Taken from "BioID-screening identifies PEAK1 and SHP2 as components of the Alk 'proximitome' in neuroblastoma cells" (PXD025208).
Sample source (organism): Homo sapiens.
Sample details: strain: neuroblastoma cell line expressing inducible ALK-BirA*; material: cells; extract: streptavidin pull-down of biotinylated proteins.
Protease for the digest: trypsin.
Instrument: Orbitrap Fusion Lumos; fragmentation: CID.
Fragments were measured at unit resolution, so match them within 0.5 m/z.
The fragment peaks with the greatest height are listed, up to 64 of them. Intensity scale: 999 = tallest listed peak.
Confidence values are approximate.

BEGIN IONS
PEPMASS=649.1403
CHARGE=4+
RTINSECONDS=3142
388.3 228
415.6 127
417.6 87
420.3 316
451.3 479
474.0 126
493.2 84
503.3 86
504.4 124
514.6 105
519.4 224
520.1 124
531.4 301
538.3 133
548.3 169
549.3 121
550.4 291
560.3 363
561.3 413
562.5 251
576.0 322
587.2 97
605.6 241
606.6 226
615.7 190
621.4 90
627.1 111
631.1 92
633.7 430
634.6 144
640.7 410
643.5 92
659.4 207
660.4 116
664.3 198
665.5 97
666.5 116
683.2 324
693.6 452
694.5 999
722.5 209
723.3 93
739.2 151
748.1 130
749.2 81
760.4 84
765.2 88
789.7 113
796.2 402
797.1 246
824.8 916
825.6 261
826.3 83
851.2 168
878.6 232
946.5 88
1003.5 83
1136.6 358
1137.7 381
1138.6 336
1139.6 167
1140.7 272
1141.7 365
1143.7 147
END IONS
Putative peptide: VEGDLK[+304.2071]GPEVDIK[+304.2071]GPK[+304.2071] (confidence 50%); else VEGDLK[+304.2071]GPEVDLK[+304.2071]GPK[+304.2071] (confidence 50%)
Observed mass: 2592.532 Da
Explained peaks, assuming the first: 451.3 is y1+ | 548.3 is y2+ | 605.6 is y3+ | 576.0 is y5++ | 633.7 is y6++ | 796.2 is y9++ | 824.8 is y10++ | 694.5 is y11+++ | 946.5 is b6+ | 474.0 is b6++ | 1003.5 is b7+ | 615.7 is b9++ | 722.5 is b11++ | 531.4 is y9+++ or y2-NH3+ | 683.2 is y7++ or b14+++